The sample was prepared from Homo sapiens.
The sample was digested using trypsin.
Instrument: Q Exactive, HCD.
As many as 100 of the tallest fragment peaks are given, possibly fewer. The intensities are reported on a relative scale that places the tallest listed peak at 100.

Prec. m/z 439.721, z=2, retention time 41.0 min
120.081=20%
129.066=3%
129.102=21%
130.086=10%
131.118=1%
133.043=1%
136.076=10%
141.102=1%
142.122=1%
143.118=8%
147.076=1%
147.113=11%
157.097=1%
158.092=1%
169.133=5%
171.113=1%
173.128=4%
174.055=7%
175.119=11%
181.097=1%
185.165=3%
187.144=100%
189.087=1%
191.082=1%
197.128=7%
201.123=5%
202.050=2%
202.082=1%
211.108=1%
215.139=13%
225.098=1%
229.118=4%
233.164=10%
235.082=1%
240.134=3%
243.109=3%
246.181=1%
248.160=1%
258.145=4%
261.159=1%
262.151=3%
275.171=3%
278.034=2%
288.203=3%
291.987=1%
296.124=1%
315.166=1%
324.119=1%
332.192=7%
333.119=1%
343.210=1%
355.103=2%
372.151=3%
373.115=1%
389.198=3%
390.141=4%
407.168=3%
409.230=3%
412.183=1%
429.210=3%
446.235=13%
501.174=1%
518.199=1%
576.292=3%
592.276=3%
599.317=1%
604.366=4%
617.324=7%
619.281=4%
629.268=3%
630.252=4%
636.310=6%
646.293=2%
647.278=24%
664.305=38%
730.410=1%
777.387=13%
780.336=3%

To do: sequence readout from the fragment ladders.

In neutral form, the 2+ precursor at m/z 439.721 has a mass of 877.427 Da.

y series, C-terminal residue first, counted from water plus a proton (19.018):
y1 147.113: +128.095 = K
y2 275.171: +128.058 = Q
y3 332.192: +57.021 = G
y4 446.235: +114.043 = N
y? 664.305: +218.070 = a gap that could be A + M(+15.99), or M + S
y? 777.387: +113.082 = L/I
Gap from the last y ion to MH+: 101.05 = T

That gives TL<218.070>NGQK; these steps do not settle the rest. L stands for leucine or isoleucine, which have the same mass.

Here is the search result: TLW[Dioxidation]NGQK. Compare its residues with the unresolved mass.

W[Dioxidation] weighs 218.069, for the gap of 218.070.
The whole peptide comes to 877.429 Da, against 877.427 measured.

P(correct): 90%
Fragment matches: 187.14 -> a2, 664.31 -> y5, 647.28 -> y5-NH3, 129.10 -> y1-H2O, 777.39 -> y6, 446.24 -> y4, 215.14 -> b2, 147.11 -> y1, 130.09 -> y1-NH3, 197.13 -> b2-H2O, 332.19 -> y3, 390.14 -> int. W[Dioxidation]NG, 258.15 -> y2-NH3, 429.21 -> y4-NH3, 389.20 -> y6^2+, 275.17 -> y2, 315.17 -> y3-NH3, 333.12 -> int. W[Dioxidation]N, 518.20 -> int. W[Dioxidation]NGQ